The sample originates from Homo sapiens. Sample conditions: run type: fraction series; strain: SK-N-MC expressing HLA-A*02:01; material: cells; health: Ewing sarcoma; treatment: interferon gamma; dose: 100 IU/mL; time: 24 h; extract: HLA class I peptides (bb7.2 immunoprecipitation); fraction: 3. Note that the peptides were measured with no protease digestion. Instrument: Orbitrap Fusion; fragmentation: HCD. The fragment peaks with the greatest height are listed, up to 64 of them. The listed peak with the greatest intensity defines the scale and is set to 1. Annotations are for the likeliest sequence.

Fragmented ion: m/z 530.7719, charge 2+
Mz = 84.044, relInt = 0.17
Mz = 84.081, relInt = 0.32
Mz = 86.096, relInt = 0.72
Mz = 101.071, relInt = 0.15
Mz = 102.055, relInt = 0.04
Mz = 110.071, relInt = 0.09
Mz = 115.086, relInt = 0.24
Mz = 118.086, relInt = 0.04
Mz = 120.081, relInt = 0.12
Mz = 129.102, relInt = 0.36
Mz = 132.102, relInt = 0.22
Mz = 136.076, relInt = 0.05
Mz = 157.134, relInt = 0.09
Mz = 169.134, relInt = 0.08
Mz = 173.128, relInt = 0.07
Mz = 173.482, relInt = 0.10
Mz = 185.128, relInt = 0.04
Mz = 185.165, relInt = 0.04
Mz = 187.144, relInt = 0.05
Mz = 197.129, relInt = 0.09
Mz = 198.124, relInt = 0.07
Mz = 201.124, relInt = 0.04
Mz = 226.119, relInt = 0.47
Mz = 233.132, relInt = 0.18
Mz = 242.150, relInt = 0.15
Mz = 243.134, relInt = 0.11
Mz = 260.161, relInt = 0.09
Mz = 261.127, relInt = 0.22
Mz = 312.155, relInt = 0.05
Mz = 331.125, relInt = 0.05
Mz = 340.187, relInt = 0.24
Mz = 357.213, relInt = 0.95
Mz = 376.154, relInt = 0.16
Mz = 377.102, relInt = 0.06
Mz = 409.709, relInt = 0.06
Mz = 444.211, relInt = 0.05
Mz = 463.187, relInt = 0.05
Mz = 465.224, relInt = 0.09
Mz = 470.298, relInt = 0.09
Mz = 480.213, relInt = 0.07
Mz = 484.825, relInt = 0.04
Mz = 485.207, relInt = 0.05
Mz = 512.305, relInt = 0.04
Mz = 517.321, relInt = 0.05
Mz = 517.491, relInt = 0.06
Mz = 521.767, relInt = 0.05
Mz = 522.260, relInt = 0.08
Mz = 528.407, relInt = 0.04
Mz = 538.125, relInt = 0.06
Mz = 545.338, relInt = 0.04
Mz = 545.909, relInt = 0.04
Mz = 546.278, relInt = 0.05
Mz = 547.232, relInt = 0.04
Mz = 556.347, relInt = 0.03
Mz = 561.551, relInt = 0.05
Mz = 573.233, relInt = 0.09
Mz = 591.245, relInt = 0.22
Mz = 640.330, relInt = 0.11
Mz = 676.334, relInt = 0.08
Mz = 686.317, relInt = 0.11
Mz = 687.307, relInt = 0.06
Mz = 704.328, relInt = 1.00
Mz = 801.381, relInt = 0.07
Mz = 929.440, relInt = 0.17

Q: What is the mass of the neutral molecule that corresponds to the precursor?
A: Taking the proton mass 1.00728 off the m/z and then multiplying by 2 gives 1059.529 Da.

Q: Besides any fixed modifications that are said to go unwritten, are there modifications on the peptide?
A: Yes, list oxidation on M1.

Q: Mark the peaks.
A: y1+ +L at 132.102 | y2+ +Q at 260.161 | y3+ +P at 357.213 | y4+ +L at 470.298 | b2+ +M(ox)L at 261.127 | b3+ +D at 376.154 | b4+ +S at 463.187 | b5+ +Q at 591.245 | b6+ +L at 704.328 | b7+ +P at 801.381 | b8+ +Q at 929.440 | y2-H2O+ at 242.150 | y2-NH3+ at 243.134 | y3-NH3+ at 340.187 | b2-CH4SO+ at 197.129 | b3-CH4SO+ at 312.155 | b5-H2O+ at 573.233 | b6-CH4SO+ at 640.330 | b6-H2O+ at 686.317 | b6-NH3+ at 687.307 | a2+ at 233.132 | a6+ at 676.334 | prec-H2O++ at 521.767 | prec-NH3++ at 522.260 | int PQ-CO at 198.124 | int PQ at 226.119 | int DSQ at 331.125 | int LDSQ at 444.211 | Imm-Q-NH3 at 84.044 | Imm-L/I at 86.096 | Imm-Q at 101.071

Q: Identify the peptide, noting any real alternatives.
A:
#1 M(ox)LDSQLPQL, secure

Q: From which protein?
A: Protein PRRC2B (PRRC2B, Q5JSZ5), residues 2068 to 2076.

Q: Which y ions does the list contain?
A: y1, y2, y3 and y4.